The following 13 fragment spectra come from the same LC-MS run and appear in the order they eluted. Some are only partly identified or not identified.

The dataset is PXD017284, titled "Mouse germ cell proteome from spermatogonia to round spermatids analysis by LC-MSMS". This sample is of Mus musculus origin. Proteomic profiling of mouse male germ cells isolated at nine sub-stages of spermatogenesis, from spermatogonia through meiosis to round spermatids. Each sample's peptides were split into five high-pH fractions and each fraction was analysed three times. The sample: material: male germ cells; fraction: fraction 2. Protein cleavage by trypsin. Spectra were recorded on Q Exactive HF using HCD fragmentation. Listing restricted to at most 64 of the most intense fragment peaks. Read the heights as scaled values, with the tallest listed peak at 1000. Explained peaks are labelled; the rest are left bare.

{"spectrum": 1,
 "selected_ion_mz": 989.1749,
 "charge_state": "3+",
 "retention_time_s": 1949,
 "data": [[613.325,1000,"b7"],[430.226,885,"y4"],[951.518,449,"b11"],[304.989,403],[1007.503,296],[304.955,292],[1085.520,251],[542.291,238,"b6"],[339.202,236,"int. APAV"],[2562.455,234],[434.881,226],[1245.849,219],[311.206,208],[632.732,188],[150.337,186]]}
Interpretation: KAEAAAAPAVAPGPAQPGHVSPTPATTSPGEK selected as M+2
Conf.: low
Observed mass: 2964.503 Da (M+2 peak)

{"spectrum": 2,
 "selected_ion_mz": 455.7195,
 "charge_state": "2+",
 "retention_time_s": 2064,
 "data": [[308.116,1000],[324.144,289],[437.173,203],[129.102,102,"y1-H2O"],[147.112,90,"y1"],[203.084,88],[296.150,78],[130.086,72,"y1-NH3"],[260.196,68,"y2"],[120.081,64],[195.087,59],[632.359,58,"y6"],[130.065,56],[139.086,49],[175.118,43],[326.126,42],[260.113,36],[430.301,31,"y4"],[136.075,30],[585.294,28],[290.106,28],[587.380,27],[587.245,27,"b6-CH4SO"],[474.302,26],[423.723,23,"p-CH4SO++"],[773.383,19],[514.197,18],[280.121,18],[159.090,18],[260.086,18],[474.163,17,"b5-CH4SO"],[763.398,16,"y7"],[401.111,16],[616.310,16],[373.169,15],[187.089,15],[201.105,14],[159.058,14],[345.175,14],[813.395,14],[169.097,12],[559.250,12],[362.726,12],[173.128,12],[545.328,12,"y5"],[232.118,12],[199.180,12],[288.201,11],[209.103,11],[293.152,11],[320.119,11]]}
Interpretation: M[Oxidation]MSN[Deamidated]GILK
Conf.: fairly high
Bonds covered: 6 of 7 | Observed mass: 909.424 Da

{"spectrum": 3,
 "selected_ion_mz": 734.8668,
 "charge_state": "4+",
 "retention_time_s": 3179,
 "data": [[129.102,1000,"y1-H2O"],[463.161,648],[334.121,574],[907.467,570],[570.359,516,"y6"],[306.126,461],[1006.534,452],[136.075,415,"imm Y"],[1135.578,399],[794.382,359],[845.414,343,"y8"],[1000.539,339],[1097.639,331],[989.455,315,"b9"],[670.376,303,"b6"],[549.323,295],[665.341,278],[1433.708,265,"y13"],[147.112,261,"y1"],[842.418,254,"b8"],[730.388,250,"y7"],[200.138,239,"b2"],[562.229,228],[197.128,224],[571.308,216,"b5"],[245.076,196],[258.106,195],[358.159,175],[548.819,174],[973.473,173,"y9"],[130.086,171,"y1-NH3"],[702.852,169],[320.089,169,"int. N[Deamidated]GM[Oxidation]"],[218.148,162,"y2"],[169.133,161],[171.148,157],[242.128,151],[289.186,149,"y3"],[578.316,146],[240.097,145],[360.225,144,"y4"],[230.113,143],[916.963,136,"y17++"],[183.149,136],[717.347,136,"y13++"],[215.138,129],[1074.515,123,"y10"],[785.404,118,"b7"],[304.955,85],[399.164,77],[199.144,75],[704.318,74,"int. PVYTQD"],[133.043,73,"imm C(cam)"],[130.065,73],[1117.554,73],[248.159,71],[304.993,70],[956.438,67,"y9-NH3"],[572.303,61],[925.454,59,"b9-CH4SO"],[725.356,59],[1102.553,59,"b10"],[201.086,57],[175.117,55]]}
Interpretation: KAEEIVN[Deamidated]GM[Oxidation]IEAAKPVYTQDC[Carbamidomethyl]PLAAAK selected as M+2
Conf.: fairly high
Bonds covered: 17 of 26 | Observed mass: 2935.438 Da (M+2 peak)

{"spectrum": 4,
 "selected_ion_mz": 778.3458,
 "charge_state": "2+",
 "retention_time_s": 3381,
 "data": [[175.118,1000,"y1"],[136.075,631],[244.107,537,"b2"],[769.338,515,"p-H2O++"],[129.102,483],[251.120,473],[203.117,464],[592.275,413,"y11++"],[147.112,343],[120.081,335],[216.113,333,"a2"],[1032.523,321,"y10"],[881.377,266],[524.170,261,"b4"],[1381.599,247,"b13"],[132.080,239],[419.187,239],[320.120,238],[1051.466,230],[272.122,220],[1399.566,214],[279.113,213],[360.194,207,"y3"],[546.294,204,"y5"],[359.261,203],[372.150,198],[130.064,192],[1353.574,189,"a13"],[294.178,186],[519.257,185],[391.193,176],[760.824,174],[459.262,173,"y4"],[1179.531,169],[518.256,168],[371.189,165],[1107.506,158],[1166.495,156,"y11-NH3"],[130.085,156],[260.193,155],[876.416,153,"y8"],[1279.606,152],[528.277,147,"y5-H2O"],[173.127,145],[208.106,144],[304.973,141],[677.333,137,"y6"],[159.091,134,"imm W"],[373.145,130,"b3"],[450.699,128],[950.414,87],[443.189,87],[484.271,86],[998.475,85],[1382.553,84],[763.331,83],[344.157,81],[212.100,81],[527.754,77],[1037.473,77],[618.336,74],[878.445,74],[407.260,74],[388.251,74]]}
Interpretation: GWEEGVAQMSVGQR and a sodium ion in place of a proton (+21.982 Da), position not fixed by the fragments
Conf.: fairly high
Observed mass: 1554.677 Da

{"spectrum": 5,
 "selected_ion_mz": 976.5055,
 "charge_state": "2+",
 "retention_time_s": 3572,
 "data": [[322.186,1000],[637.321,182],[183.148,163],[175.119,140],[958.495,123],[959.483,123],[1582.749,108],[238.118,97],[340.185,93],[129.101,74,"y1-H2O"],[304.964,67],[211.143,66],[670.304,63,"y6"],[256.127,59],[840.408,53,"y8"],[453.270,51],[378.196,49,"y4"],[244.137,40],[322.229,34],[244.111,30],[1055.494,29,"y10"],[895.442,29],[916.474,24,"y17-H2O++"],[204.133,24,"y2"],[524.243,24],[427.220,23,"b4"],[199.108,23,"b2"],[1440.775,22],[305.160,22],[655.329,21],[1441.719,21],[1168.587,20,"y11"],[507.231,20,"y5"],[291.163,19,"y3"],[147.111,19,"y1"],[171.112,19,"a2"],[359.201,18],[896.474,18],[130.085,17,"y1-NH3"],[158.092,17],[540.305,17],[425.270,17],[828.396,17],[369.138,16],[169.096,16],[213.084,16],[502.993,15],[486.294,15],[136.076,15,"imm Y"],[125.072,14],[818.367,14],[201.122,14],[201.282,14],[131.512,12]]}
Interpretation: TPLDKDLINTGIYESSGK selected as M+1
Conf.: fairly high
Bonds covered: 11 of 17 | Observed mass: 1950.996 Da (M+1 peak)

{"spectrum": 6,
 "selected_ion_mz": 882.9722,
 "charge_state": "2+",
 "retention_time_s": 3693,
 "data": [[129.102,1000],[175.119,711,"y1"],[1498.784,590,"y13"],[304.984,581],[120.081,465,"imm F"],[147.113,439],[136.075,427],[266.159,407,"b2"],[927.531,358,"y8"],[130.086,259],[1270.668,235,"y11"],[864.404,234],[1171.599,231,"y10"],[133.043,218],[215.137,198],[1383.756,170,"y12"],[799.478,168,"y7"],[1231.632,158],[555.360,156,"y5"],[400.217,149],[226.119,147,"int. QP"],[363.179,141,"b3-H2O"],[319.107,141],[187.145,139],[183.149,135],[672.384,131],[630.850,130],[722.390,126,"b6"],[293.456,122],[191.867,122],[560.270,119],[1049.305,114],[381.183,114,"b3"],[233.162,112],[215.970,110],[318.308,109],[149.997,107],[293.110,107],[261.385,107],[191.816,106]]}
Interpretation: HKDLVEDQPFPGLLR selected as M+1
Conf.: high
Bonds covered: 9 of 14 | Observed mass: 1763.930 Da (M+1 peak)

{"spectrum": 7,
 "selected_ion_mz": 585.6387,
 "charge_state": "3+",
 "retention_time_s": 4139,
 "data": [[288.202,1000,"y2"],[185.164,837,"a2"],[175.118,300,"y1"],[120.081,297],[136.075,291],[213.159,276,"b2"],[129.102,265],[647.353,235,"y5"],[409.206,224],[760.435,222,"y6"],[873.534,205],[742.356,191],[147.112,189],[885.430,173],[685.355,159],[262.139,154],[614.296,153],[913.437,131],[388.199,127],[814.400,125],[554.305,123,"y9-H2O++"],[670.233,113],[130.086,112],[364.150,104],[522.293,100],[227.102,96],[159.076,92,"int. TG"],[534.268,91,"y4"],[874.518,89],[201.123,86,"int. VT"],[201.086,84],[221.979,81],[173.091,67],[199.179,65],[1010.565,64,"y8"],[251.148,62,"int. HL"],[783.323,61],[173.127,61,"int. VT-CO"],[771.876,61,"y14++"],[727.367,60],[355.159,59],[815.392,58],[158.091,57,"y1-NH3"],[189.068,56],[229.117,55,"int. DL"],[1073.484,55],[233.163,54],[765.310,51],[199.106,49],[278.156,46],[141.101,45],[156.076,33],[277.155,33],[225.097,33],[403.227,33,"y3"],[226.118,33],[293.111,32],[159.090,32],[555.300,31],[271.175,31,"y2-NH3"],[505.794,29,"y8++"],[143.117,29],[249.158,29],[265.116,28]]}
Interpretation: IVTGGSDN[Deamidated]HLILMDLR
Conf.: fairly high
Bonds covered: 8 of 15 | Observed mass: 1753.894 Da

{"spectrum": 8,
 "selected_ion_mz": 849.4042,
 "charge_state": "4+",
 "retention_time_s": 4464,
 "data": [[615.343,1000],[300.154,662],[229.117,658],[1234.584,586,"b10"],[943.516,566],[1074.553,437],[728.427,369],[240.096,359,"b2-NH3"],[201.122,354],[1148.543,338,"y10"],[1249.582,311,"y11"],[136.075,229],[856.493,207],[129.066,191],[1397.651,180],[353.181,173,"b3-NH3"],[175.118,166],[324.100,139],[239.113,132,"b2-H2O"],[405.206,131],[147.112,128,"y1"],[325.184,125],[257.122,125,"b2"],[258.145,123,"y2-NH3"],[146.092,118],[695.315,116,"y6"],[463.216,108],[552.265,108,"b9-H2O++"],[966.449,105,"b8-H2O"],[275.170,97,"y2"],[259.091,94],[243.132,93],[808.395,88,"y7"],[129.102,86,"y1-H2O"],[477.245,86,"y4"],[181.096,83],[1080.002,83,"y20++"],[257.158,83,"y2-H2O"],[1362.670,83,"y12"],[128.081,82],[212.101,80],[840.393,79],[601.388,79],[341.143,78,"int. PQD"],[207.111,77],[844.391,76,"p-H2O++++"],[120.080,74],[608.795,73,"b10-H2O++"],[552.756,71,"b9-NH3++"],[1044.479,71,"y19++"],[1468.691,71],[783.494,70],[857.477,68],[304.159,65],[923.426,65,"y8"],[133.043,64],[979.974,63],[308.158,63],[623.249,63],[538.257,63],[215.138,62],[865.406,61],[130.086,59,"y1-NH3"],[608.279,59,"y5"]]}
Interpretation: QQIEELENHLATQASNSHITPQDLSMAMQK selected as M+2
Conf.: low
Next best: QQIEELEN[Deamidated]HLATQASNSHITPQDLSMAMQK selected as M+1 [very low]; QQIEELENHLATQASN[Deamidated]SHITPQDLSMAMQK selected as M+1 [very low]
Observed mass: 3393.588 Da (M+2 peak)

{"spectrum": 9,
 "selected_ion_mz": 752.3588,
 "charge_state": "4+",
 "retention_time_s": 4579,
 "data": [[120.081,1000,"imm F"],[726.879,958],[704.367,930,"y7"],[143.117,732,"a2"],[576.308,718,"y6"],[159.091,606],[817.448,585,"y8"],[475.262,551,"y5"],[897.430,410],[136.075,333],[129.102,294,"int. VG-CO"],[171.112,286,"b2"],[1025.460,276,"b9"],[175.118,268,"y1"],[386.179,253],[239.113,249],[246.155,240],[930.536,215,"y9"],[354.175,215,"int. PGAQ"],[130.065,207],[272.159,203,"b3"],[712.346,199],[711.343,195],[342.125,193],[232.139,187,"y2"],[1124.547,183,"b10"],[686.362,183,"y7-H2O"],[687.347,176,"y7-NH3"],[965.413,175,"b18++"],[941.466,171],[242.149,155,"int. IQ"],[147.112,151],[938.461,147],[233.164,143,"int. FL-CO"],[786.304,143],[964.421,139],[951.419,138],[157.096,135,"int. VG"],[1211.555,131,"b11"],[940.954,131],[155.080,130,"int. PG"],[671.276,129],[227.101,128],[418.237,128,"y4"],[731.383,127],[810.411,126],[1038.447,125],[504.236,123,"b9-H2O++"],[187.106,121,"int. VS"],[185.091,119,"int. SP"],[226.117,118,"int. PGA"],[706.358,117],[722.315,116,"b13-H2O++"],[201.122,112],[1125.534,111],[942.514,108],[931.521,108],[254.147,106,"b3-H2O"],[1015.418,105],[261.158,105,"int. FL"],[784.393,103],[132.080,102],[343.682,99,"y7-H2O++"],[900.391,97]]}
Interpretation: GLTMLDHEQVSPEDPGAQFLIQTGSVGR and an aluminium ion in place of three protons (+23.958 Da), position not fixed by the fragments
Conf.: fairly high
Observed mass: 3005.406 Da

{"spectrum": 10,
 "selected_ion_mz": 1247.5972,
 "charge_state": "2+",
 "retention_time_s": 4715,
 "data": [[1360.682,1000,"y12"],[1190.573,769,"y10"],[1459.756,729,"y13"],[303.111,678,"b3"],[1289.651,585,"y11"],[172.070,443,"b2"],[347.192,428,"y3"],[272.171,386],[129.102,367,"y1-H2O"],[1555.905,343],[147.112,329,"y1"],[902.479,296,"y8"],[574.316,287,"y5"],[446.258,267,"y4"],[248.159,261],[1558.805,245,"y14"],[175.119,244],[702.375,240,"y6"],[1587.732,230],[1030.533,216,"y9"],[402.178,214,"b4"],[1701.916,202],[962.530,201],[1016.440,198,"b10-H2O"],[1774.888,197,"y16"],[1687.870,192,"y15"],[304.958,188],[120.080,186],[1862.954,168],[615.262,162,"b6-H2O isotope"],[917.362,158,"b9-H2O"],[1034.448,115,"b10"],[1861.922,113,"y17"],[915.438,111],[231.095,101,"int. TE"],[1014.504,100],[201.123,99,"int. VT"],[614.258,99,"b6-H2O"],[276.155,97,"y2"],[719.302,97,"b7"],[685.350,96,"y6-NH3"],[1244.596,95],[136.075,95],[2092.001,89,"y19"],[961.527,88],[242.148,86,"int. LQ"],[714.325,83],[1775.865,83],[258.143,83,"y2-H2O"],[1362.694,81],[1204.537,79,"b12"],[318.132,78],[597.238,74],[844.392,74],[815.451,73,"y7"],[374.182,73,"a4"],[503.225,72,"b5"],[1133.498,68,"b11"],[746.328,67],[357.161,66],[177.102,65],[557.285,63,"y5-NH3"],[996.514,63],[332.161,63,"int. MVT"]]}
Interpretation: GNMVTESSEVVAVC[Carbamidomethyl]QSLQQVAEK selected as M+1
Conf.: high
Bonds covered: 21 of 22 | Observed mass: 2493.180 Da (M+1 peak)

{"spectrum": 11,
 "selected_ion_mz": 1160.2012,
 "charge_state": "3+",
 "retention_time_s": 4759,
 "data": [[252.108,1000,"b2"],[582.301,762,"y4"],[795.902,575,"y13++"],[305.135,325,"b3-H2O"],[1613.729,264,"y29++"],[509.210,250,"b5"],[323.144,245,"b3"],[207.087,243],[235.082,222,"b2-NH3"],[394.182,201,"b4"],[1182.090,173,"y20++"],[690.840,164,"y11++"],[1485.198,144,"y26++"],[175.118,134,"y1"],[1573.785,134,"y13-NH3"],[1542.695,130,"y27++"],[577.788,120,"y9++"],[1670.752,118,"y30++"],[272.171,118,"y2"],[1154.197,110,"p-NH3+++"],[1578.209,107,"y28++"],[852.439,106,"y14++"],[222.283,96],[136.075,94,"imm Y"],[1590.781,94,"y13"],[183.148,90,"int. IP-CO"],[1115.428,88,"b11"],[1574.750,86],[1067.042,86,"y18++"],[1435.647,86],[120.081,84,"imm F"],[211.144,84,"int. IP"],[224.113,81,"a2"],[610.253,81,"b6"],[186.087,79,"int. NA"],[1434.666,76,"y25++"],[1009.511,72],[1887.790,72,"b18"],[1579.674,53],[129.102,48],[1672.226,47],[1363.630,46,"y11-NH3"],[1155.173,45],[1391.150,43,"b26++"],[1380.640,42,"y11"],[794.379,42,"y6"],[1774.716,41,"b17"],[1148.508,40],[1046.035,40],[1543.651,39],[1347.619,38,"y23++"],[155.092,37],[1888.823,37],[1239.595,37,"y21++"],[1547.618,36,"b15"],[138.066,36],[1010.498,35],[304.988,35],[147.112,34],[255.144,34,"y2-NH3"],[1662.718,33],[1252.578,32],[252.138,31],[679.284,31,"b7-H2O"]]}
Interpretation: HNAADTSSSEDTEAMNIIPIPEGFRPDFYPR selected as M+1
Conf.: high
Bonds covered: 20 of 30 | Observed mass: 3477.582 Da (M+1 peak)

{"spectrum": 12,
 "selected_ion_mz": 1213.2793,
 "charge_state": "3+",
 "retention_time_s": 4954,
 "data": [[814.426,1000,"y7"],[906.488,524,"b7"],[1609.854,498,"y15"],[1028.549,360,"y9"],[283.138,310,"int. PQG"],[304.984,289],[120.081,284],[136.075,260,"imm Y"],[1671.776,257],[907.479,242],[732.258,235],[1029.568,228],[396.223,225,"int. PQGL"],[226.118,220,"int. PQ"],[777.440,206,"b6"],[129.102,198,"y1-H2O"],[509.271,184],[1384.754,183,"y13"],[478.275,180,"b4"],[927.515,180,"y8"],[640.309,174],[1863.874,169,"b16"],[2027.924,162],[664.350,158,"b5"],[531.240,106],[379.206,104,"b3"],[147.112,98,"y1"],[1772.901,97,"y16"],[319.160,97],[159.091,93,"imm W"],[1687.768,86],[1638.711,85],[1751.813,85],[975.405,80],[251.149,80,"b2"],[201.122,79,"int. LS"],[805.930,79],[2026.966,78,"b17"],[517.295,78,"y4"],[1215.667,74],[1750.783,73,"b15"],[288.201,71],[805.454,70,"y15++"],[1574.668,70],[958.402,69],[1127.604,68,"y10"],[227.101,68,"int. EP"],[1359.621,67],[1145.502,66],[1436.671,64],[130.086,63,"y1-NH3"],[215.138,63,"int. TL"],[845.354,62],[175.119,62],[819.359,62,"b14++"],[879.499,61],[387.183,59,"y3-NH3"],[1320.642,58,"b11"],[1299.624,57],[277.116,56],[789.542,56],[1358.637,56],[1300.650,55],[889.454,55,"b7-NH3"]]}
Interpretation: LHQVWLEPEGMDSDLIYPQGLSVTLPAELQEK selected as M+2
Conf.: high
Bonds covered: 18 of 31 | Observed mass: 3636.816 Da (M+2 peak)

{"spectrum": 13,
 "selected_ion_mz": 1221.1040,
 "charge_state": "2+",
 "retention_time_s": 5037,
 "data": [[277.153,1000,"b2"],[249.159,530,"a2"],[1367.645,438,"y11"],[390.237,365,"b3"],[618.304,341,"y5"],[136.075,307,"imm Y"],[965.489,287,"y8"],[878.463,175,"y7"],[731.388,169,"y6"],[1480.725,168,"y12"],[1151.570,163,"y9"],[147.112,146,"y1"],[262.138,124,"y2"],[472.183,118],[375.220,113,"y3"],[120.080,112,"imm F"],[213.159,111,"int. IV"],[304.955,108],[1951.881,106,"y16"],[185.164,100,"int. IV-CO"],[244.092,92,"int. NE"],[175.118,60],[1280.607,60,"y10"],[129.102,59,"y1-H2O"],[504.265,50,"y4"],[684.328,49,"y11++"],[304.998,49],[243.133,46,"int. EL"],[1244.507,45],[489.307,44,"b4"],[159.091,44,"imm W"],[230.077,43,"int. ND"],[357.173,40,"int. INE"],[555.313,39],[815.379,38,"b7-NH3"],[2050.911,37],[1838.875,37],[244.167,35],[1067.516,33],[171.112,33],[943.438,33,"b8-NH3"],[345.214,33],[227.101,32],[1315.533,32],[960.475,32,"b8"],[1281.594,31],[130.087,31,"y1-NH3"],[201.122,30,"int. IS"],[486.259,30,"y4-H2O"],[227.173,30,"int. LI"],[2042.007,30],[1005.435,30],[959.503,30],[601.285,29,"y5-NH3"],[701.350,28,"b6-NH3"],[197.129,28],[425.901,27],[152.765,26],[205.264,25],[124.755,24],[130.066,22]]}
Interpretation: YLIVNDNQISEWSFINELDK selected as M+1
Conf.: high
Bonds covered: 15 of 19 | Observed mass: 2440.193 Da (M+1 peak)